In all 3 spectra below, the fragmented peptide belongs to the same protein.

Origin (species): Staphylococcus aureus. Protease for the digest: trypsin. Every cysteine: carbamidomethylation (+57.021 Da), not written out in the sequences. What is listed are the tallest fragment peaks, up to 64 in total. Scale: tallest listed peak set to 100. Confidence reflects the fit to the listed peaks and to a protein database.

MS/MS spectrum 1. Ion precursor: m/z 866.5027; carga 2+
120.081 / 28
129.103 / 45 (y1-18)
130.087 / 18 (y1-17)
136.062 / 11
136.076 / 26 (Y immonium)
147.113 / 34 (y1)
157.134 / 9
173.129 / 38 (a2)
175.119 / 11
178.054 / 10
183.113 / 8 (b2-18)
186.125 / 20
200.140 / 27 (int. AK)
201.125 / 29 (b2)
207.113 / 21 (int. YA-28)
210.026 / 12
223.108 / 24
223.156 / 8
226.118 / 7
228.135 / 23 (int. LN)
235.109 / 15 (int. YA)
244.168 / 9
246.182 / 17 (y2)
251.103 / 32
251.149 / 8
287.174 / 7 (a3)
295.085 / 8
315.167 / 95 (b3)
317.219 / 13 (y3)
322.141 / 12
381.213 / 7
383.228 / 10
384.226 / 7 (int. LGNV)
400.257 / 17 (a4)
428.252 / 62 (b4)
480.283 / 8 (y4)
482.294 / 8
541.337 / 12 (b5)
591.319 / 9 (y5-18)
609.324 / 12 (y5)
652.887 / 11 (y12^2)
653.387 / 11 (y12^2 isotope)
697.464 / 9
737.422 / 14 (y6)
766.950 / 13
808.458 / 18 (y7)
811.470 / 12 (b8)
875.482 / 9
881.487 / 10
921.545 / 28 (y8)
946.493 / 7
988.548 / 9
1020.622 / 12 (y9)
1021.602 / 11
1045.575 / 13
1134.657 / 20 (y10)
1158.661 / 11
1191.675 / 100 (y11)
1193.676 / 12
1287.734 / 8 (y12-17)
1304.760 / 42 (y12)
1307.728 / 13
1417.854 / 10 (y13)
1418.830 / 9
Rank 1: SLNLLGNVLAKEYAVK, probability 99%

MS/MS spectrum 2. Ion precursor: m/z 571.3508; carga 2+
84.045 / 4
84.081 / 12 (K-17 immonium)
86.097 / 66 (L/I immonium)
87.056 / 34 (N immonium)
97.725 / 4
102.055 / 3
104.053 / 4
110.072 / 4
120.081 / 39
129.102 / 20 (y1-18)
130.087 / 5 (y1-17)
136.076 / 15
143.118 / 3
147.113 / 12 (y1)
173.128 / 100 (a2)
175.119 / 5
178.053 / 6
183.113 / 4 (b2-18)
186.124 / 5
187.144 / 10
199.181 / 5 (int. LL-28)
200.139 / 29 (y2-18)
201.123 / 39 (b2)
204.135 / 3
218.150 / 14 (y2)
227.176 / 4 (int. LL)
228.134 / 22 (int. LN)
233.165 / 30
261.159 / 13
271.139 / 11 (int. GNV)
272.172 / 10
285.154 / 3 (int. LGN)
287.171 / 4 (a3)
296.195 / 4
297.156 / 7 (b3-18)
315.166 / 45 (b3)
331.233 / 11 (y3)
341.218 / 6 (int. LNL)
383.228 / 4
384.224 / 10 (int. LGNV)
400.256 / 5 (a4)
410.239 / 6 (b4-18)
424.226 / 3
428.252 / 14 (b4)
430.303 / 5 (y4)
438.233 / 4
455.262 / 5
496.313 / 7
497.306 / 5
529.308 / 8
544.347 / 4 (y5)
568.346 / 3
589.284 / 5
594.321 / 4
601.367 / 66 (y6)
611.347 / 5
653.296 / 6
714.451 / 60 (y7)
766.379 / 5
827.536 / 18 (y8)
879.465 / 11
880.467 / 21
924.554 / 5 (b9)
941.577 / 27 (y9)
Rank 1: SLNLLGNVLAK, probability 99%

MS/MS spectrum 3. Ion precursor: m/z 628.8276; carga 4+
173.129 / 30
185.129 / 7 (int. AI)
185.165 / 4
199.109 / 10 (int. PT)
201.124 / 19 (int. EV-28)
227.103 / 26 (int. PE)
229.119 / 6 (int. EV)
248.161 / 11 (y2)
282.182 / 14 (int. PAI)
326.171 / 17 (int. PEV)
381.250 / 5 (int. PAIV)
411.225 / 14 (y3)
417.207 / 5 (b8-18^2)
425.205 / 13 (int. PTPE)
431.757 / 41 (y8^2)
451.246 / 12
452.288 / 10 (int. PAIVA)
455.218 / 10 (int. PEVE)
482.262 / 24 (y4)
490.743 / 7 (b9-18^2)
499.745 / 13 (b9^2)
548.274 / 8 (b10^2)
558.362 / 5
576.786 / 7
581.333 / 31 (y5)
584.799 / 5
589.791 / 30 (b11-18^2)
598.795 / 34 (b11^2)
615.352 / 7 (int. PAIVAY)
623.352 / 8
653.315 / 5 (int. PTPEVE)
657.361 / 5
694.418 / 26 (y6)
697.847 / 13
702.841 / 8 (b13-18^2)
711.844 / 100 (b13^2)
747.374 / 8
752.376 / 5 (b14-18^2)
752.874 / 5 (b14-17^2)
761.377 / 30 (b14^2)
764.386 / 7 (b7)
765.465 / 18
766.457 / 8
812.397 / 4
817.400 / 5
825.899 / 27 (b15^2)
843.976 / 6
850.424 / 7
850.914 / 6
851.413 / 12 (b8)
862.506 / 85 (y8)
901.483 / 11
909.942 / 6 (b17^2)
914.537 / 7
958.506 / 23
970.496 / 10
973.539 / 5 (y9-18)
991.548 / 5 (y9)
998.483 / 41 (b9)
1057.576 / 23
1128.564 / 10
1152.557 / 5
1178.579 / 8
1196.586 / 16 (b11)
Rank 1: GVAERNHSFPTPEVEPAIVAYTK, probability 99%

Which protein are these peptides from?
D-alanine aminotransferase (dat, P63511).

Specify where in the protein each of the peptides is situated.
GVAERNHSFPTPEVEPAIVAYTK (95-117), SLNLLGNVLAK (147-157), SLNLLGNVLAKEYAVK (147-162).

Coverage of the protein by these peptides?
The coverage comes to 39 of 282 residues, or 14%.